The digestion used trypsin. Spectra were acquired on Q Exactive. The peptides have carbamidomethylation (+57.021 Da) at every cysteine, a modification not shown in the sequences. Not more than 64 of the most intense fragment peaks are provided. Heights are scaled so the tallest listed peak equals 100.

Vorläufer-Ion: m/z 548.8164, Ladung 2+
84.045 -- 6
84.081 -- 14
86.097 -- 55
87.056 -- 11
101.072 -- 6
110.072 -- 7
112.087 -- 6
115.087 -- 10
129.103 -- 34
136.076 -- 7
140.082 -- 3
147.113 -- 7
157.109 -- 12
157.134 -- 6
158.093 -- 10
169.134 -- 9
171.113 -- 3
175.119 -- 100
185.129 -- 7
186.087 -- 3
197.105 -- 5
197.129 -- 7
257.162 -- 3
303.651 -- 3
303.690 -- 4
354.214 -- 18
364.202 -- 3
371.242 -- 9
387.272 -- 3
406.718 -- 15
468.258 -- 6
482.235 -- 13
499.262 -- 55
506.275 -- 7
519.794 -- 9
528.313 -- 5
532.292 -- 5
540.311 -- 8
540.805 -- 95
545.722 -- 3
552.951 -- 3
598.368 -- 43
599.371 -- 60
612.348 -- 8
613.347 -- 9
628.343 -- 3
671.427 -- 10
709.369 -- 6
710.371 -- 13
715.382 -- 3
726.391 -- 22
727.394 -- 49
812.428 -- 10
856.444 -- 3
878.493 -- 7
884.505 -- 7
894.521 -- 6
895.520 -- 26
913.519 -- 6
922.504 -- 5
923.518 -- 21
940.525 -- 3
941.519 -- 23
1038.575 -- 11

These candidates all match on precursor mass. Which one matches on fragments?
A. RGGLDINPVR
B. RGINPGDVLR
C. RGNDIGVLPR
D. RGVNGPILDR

A, namely RGGLDINPVR.

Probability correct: 99%
Labelled peaks: y(1) +R at 175.119, y(3) +PV at 371.242, y(5) +IN at 598.368, y(9) at 940.525, b(5) at 499.262, b(6) +I at 612.348, b(7) +N at 726.391, b(9) +PV at 922.504, y(1)-H2O at 157.109, y(1)-NH3 at 158.093, y(2)-NH3 at 257.162, y(3)-NH3 at 354.214, y(4)-NH3 at 468.258, b(2)-NH3 at 197.105, b(5)-NH3 at 482.235, b(7)-NH3 at 709.369, a(9) at 894.521, imm. L/I at 86.097, imm. N at 87.056, imm. R-NH3 at 112.087